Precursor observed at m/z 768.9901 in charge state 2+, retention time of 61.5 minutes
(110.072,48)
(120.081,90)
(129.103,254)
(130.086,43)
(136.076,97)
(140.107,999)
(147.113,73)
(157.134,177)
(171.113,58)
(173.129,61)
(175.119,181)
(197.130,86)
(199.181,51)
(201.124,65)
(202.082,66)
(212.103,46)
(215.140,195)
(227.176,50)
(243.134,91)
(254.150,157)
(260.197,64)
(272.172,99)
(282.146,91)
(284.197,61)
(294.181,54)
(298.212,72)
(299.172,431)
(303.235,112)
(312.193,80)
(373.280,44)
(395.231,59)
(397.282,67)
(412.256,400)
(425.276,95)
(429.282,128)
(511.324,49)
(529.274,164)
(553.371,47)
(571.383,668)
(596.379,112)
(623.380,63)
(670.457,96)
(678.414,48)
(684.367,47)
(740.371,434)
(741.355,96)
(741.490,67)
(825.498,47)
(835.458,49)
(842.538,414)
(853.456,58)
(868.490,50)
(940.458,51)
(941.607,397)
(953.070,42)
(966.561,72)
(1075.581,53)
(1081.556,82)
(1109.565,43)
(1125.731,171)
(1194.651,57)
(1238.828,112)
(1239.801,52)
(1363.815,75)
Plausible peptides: {"K(prop)NLK(prop)VTAVPTLLK": 0.90}
Bonds covered: 10 of 12; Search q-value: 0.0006; From protein: Thioredoxin domain-containing protein 17 (TXNDC17, Q9BRA2); Protein's organism: Homo sapiens; Stretches of unproven order: K1-N2, P9-T10
Peaks accounted for:
y1-H2O	129.103
y1-NH3	130.086
y1	147.113
a1	157.134
int(AV)	171.113
int(VT-CO)	173.129
int(VP)	197.130
int(LL-CO)	199.181
int(VT)	201.124
int(TL)	215.140
int(LL)	227.176
y2	260.197
b2-NH3	282.146
int(K(prop)V)	284.197
int(PTL-H2O)	294.181
int(LK(prop))	298.212
b2	299.172
int(PTL)	312.193
y3	373.280
b3-NH3	395.231
int(LK(prop)V)	397.282
b3	412.256
int(PTLL)	425.276
int(NLK(prop)V)	511.324
y5-H2O	553.371
y5	571.383
b4	596.379
y6	670.457
b5-NH3	678.414
y7	741.490
y8	842.538
y9	941.607
y10	1125.731

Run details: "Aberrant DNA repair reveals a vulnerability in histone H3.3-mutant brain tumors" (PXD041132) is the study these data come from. The biological material was derived from Homo sapiens. Sample conditions: strain: U2OS; material: cells (histone gel bands from total extract). Cleavage enzyme: trypsin. Instrument used: Q Exactive HF. Fragmentation used: HCD.